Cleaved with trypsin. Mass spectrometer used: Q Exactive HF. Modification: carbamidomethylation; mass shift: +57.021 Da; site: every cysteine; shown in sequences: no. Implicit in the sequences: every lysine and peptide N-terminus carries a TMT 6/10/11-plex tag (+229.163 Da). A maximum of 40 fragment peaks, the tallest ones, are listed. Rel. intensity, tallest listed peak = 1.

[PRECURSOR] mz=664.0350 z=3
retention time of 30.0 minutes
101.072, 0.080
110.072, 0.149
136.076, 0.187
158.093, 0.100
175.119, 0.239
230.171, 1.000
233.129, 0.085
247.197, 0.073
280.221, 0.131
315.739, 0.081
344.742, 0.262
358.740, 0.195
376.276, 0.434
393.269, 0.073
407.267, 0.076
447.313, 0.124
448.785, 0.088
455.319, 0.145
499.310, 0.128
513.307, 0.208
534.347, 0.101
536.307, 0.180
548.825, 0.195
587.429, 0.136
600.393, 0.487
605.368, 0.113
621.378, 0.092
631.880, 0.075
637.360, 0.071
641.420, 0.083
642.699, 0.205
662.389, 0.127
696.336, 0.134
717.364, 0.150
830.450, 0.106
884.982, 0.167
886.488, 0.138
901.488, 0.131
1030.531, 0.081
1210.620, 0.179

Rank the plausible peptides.
KEPM(ox)EALNTAQGAR
Conf.: 99%

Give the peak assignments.
230.171 is whole tag, 175.119 is y1, 642.699 is precursor-CH4SO 3+, 358.740 is b2 2+, 1210.620 is y12-CH4SO, 717.364 is y7, 587.429 is b1, 901.488 is y9, 830.450 is y8, 158.093 is y1-NH3, 1030.531 is y10, 101.072 is imm Q, 407.267 is b3 2+, 637.360 is b7 2+